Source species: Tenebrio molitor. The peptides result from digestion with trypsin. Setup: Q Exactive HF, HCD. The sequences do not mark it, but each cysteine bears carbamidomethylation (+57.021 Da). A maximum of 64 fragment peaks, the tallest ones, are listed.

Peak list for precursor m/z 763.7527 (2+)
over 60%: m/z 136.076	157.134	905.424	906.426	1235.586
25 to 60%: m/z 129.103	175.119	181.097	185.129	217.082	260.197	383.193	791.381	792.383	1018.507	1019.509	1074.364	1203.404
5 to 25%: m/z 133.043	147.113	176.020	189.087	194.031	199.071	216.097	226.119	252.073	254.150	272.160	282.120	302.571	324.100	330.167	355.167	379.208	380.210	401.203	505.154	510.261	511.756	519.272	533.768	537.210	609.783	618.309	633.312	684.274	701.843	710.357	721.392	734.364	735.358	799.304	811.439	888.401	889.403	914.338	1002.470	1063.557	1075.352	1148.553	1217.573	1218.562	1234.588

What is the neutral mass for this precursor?
That works out to 1525.491 Da: (m/z − 1.00728) × 2.

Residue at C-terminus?
Arginine (R).

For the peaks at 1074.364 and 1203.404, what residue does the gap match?
The gap is 129.040, which matches glutamate (E), residue mass 129.043.

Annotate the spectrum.
m/z 133.043: imm. C(cam)
m/z 136.076: imm. Y
m/z 175.119: y1
m/z 324.100: b2
m/z 537.210: y4
m/z 684.274: y5
m/z 799.304: y6
m/z 914.338: y7
m/z 1074.364: y8
m/z 1203.404: y9

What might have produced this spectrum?
YCECDN[Deamidated]FSCDR, 0.99